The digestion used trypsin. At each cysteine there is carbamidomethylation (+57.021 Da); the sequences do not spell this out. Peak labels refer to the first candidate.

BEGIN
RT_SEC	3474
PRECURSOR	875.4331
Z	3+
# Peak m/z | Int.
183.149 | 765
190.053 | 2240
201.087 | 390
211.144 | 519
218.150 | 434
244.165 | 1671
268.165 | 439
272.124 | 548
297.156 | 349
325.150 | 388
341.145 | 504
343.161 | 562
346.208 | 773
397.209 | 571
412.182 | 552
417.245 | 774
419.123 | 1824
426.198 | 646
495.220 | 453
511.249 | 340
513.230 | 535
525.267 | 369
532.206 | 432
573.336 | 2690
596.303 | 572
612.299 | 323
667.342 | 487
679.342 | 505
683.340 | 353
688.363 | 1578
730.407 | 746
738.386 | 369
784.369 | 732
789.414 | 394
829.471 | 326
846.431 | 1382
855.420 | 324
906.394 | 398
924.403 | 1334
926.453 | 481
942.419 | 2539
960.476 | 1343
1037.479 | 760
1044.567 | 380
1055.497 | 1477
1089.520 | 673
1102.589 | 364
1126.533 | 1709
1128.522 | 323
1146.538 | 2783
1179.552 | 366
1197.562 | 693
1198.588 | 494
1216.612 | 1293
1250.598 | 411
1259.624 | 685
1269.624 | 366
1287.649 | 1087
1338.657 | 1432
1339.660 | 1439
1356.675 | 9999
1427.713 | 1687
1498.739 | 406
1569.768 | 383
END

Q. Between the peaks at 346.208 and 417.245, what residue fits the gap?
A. The spacing comes out at 71.037. That corresponds to alanine (A), residue mass 71.037.

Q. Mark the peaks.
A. y2 218.150, y4 346.208, y5 417.245, y7 573.336, y8 688.363, y9 789.414, y10 846.431, y11 960.476, y12 1089.520, y13 1146.538, y14 1259.624, y15 1356.675, y16 1427.713, y17 1498.739, b2 201.087, b3 272.124, b4 343.161, b10 942.419, b11 1055.497, b12 1126.533, y13-H2O 1128.522, y15-H2O 1338.657, y15-NH3 1339.660, b4-H2O 325.150, b5-H2O 426.198, b6-H2O 513.230, b10-H2O 924.403, b13-H2O 1179.552, b14-H2O 1250.598, internal PL-CO 183.149, internal PL 211.144, internal PLG 268.165, internal PDQ 341.145, internal PLGE 397.209, internal PDQA 412.182, internal PLGEN 511.249, internal PDQAL 525.267, internal PDQALA 596.303

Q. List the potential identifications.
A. {"EAAATSPDQALAAAPLGENGTN[Deamidated]GVAGAAK": "confident, 99%"}

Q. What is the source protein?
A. Uncharacterized protein (SMACR_08579, A0A8S8ZXX0), residues 211 to 239.